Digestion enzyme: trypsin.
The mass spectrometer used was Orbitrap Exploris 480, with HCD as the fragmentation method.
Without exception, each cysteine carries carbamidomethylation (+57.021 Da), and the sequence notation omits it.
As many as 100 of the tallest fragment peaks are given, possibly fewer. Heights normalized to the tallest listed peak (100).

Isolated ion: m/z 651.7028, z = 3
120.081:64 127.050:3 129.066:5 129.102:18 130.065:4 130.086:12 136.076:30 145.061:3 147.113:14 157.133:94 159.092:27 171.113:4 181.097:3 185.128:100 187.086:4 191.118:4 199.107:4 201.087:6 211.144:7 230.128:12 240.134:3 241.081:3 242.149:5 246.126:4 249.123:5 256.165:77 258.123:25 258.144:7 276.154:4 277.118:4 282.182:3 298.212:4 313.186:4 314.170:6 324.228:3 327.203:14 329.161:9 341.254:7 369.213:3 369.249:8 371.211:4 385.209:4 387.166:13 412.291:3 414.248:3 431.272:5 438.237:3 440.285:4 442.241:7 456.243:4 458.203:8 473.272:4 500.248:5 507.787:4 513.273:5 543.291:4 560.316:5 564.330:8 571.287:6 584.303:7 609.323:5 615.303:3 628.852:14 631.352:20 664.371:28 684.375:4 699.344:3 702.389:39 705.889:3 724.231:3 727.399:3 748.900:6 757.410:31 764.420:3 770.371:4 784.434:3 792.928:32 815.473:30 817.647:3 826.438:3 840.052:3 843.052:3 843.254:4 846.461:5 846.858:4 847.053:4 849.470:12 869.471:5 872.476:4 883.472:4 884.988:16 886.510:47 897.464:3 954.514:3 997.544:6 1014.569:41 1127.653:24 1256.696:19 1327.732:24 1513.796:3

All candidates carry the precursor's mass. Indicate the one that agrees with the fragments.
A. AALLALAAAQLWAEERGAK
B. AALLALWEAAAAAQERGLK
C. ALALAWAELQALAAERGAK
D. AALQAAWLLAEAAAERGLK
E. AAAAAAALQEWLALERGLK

Option C.

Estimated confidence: 99%
Assigned peaks: 129.07 is internal GA, 129.10 is y1-H2O, 130.09 is y1-NH3, 147.11 is y1, 157.13 is a2, 159.09 is immonium W, 185.13 is b2, 201.09 is internal AE, 230.13 is internal AW-CO, 242.15 is internal LQ, 256.17 is b3, 258.12 is internal AW, 258.14 is y3-NH3, 298.21 is internal LAL, 313.19 is internal LQA, 314.17 is internal AEL, 327.20 is internal ALAA, 329.16 is internal AWA, 341.25 is a4, 369.25 is b4, 385.21 is internal LAAE, 387.17 is internal WAE, 412.29 is a5, 414.25 is y4-NH3, 431.27 is y4, 440.29 is b5, 458.20 is internal AWAE, 500.25 is internal WAEL, 507.79 is y10++, 543.29 is y5-NH3, 560.32 is y5, 564.33 is y11++, 628.85 is y12++, 631.35 is y6, 664.37 is y13++, 684.38 is y7-H2O, 702.39 is y7, 748.90 is y14-NH3++, 757.41 is y14++, 792.93 is y15++, 815.47 is y8, 826.44 is b8, 849.47 is y16++, 884.99 is y17++, 886.51 is y9, 997.54 is y10-NH3, 1014.57 is y10, 1127.65 is y11, 1256.70 is y12, 1327.73 is y13